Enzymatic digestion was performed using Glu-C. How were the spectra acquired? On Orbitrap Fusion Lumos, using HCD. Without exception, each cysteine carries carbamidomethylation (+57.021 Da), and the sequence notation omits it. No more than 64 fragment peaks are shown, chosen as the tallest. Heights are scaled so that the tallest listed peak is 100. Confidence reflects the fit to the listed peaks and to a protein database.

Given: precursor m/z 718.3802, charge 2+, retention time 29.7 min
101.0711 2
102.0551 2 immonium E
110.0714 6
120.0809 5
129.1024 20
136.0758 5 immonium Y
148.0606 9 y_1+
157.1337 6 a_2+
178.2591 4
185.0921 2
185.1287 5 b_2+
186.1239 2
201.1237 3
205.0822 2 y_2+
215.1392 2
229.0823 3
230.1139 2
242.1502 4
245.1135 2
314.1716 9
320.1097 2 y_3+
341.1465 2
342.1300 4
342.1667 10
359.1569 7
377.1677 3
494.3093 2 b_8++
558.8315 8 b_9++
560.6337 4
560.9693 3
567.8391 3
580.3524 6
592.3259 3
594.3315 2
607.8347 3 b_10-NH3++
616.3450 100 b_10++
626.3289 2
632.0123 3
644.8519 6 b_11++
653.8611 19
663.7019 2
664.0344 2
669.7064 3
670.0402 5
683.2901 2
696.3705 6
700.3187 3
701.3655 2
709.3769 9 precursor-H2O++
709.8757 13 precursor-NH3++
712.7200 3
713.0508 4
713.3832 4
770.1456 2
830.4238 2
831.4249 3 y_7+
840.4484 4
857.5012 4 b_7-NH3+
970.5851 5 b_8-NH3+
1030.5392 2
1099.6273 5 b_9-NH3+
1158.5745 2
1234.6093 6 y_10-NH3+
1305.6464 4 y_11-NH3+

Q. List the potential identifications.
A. IATYRRLLEDGE - almost certain

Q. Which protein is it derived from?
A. Keratin, type I cytoskeletal 18 (KRT18, P05783), residues 377 to 388.

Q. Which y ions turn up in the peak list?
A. y1, y2, y3 and y7.

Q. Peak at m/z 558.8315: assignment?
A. For m/z 558.8315, the assignment is b_9++: the first 9 residues (IATYRRLLE), charge 2+.